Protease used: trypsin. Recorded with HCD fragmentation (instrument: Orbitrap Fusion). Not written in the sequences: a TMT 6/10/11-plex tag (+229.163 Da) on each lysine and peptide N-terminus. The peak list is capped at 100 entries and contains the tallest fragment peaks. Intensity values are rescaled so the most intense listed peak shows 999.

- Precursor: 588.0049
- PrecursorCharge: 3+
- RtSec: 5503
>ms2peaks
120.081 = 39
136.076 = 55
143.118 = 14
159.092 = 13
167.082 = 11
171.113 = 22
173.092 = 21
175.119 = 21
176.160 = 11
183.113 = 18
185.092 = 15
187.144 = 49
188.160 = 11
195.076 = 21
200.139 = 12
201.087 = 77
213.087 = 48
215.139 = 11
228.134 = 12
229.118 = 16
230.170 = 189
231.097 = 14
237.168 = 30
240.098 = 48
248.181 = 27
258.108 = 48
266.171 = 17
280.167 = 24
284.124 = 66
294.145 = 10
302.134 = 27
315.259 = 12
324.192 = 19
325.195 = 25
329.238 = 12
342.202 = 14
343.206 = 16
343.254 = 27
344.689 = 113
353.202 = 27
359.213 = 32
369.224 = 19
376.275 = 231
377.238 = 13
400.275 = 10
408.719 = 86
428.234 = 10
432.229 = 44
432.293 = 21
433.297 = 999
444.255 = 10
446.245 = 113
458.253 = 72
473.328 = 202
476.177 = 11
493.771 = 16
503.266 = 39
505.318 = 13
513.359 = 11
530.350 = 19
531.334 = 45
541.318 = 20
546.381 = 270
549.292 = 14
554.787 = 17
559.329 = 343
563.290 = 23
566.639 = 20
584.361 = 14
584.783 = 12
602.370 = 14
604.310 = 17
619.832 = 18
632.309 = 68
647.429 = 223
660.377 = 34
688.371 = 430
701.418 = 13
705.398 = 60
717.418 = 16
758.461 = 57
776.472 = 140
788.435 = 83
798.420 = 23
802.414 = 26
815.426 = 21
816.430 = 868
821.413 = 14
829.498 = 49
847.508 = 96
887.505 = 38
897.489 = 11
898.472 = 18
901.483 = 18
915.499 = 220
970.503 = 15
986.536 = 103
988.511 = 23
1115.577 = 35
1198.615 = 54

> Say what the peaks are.
143.12: internal-VA-CO; 171.11: internal-VA; 173.09: internal-AE-CO; 187.14: internal-TL-CO; 200.14: internal-QV-CO; 201.09: internal-AE; 213.09: internal-ET-H2O; 215.14: internal-TL; 228.13: internal-QV; 230.17: cleaved tag; 231.10: internal-ET; 240.10: internal-EQ-H2O; 258.11: internal-EQ; 284.12: internal-AET-H2O; 302.13: internal-AET; 359.21: b1; 376.28: y1; 428.23: b2-H2O; 433.30: y2; 446.25: b2; 531.33: a3; 541.32: b3-H2O; 546.38: y3; 559.33: b3; 647.43: y4; 660.38: a4; 688.37: b4; 758.46: y5-H2O; 776.47: y5; 788.44: a5; 798.42: b5-H2O; 816.43: b5; 829.50: y6-H2O; 847.51: y6; 887.51: a6; 897.49: b6-H2O; 898.47: b6-NH3; 915.50: b6; 986.54: b7; 1115.58: b8; 1198.62: b9-H2O

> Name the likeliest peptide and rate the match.
ESIEQVAETLGK
Chance of being right: 99%

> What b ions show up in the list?
b1, b2, b3, b4, b5, b6, b7 and b8.

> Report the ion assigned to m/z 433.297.
Peak m/z 433.297 -> y2: the last 2 residues (GK), charge 1+.

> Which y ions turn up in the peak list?
y1, y2, y3, y4, y5 and y6.